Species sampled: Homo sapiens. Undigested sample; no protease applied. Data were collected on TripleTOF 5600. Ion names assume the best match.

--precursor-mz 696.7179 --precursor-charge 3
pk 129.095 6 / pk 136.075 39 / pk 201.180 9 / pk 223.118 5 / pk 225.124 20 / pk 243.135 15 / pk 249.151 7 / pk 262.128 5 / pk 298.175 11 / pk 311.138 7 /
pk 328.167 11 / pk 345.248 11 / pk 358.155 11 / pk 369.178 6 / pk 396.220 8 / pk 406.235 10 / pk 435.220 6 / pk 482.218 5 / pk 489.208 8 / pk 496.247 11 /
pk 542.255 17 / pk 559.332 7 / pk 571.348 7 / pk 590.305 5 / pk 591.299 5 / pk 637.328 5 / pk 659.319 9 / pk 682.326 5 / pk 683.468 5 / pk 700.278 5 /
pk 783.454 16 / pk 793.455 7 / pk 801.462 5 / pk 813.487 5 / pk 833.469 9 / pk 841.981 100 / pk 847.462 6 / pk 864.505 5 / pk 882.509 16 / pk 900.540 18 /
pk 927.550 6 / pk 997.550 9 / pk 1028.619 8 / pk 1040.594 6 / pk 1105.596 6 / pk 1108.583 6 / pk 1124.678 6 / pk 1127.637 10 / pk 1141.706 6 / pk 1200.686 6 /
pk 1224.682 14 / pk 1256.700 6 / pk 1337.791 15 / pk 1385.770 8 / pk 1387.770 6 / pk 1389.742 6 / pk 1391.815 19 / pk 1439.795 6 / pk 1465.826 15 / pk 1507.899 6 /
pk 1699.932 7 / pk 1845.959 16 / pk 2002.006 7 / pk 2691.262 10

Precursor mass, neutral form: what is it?
2087.132 Da, which is the difference m/z − 1.00728 multiplied by 3.

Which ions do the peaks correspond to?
{"y7+": 801.46, "y8+": 900.54, "y9+": 1028.62, "y10+": 1141.71, "y10++": 571.35, "y11+": 1256.70, "y12+": 1385.77, "y14++": 793.46, "y15++": 841.98, "y16+": 1845.96, "b2+": 243.14, "b5+": 590.31, "y3-H2O+": 328.17, "y7-H2O+": 783.45, "y8-H2O+": 882.51, "y10-NH3+": 1124.68, "y15-NH3++": 833.47, "b2-H2O+": 225.12, "int. PSL": 298.18, "int. PSLED": 542.26, "imm. Y": 136.08}

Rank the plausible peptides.
(ac)-SLYPSLEDLKVDKVIQAQ, confident

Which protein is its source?
Syntenin-1 (SDCBP, O00560), residues 2 to 19.

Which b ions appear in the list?
b2 and b5.

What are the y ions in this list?
y7, y8, y9, y10, y11, y12, y14, y15 and y16.

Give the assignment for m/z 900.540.
m/z 900.540 is due to y8+, that is, the last 8 residues (VDKVIQAQ), charge 1+.